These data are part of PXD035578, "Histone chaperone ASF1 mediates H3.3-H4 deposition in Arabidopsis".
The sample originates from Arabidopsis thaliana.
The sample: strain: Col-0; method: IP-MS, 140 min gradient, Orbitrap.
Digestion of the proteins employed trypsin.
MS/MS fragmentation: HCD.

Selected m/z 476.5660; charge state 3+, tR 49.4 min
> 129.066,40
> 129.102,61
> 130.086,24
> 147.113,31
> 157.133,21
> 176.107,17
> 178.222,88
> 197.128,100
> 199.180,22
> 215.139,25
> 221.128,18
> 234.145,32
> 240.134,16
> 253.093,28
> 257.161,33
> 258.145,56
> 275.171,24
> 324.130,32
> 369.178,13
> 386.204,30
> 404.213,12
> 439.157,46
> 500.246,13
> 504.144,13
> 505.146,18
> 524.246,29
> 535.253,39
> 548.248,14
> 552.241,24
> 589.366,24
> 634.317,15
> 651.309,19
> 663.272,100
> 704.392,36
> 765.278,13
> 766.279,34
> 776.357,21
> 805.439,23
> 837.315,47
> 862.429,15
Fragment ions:
| m/z | ion |
|---|---|
| 663.272 | b6-18 |
| 129.102 | y1-18 |
| 258.145 | y2-17 |
| 439.157 | DAHD internal |
| 535.253 | y4 |
| 257.161 | y2-18 |
| 324.130 | DAH internal |
| 147.113 | y1 |
| 386.204 | y3-18 |
| 215.139 | a2 |
| 130.086 | y1-17 |
| 275.171 | y2 |
| 776.357 | b7-18 |
| 634.317 | y5 |
| 862.429 | y7 |
| 548.248 | b5-18 |
| 500.246 | y8(2+) |
| 404.213 | y3 |
ID: EIDAHDIVMEQK 0.99
Elemental formula: C60H98N16O22S
Calculated monoisotopic mass: 1426.6762 Da
Precursor mass error: -0.0 ppm
Intensity explained: 47%
Backbone bonds with an ion: 7 of 11
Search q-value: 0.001
Measured neutral mass: 1426.676 Da
Cleavage: one end was not made by the enzyme
Residues whose order the peaks leave open: E1-A4, D6-I7